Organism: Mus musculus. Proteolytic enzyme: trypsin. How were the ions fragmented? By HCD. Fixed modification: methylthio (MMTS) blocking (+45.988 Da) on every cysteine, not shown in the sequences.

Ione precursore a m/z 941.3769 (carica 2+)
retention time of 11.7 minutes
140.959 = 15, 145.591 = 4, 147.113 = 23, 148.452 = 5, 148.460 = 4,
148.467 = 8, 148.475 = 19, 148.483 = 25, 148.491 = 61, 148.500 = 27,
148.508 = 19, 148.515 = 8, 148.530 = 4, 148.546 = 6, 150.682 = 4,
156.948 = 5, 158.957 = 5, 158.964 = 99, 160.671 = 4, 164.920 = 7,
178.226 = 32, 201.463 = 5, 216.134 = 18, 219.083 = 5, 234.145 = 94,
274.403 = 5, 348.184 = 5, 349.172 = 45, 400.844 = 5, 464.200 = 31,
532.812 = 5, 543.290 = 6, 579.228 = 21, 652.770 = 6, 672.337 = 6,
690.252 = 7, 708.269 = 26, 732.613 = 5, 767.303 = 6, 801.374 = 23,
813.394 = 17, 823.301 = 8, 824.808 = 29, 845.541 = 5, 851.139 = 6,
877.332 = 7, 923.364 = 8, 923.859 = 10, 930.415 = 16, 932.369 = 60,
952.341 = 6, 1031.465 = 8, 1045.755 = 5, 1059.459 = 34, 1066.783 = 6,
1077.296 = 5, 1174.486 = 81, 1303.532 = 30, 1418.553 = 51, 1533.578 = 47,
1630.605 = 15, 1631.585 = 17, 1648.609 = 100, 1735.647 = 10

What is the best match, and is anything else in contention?
RKEEEEEEDEDDDSK (confident)

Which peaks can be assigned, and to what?
147.11 (y1); 216.13 (y2-H2O); 234.15 (y2); 349.17 (y3); 464.20 (y4); 543.29 (b4); 579.23 (y5); 672.34 (b5); 690.25 (y6-H2O); 708.27 (y6); 767.30 (b12++); 801.37 (b6); 823.30 (y7); 824.81 (b13++); 930.42 (b7); 932.37 (prec-H2O++); 952.34 (y8); 1031.47 (a8); 1059.46 (b8); 1174.49 (b9); 1303.53 (b10); 1418.55 (b11); 1533.58 (b12); 1630.61 (b13-H2O); 1631.59 (b13-NH3); 1648.61 (b13); 1735.65 (b14)

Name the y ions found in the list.
y1, y2, y3, y4, y5, y6, y7 and y8.